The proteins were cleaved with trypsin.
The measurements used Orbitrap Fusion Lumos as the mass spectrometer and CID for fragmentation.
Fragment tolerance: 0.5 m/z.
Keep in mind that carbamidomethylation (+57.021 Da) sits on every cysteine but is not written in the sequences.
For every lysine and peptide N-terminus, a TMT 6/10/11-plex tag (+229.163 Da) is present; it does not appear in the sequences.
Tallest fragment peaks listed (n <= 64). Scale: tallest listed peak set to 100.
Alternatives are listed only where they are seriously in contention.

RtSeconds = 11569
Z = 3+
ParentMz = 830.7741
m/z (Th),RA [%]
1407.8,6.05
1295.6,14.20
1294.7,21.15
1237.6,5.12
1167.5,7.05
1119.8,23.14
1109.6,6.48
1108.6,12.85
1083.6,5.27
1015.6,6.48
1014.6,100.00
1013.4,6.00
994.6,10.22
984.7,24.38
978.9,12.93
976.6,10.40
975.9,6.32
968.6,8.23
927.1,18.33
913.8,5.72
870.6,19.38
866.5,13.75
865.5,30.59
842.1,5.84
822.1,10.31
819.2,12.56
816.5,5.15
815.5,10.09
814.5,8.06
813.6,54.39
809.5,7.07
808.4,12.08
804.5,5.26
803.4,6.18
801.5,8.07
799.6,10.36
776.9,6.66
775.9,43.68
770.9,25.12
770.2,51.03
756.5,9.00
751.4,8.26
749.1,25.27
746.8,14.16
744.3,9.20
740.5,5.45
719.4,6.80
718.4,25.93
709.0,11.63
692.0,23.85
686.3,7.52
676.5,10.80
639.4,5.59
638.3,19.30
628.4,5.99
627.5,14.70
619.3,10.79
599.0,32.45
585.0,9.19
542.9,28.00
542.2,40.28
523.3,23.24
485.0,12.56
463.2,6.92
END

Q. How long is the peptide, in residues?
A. 18 residues long.

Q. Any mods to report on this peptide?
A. No, none.

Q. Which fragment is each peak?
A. y2 +KF = 523.3 | y3 +D = 638.3 | y4 +I = 751.4 | y5 +G = 808.4 | y6 +G = 865.5 | y7 +E = 994.6 | y8 +N = 1108.6 | y9 +E = 1237.6 | y10 +G = 1294.7 | y11 +I = 1407.8 | b4 = 718.4 | b6 +LH = 968.6 | b6++ = 485.0 | b7 +D = 1083.6 | b7++ = 542.2 | b8++ +I = 599.0 | b9++ +G = 627.5 | b10++ +E = 692.0 | b11++ +N = 749.1 | b12++ +E = 813.6 | b13++ +G = 842.1 | b14++ +G = 870.6 | b15++ +I = 927.1 | b16++ +D = 984.7 | b17+++ +K = 775.9 | y7-H2O = 976.6 | a2 = 463.2 | a5 = 803.4 | b3 or y9++ = 619.3 | y3 isotope = 639.4 | b4 isotope = 719.4 | y5 isotope = 809.5 | y6 isotope = 866.5 | y8 isotope = 1109.6 | y10 isotope = 1295.6

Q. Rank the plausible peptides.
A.
* FNQVLHDIGENEGGIDKF | 0.99

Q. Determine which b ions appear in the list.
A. b4, b6, b7, b8, b9, b10, b11, b12, b13, b14, b15, b16 and b17.

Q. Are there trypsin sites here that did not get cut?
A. Cleavage was missed after K17, for a total of 1.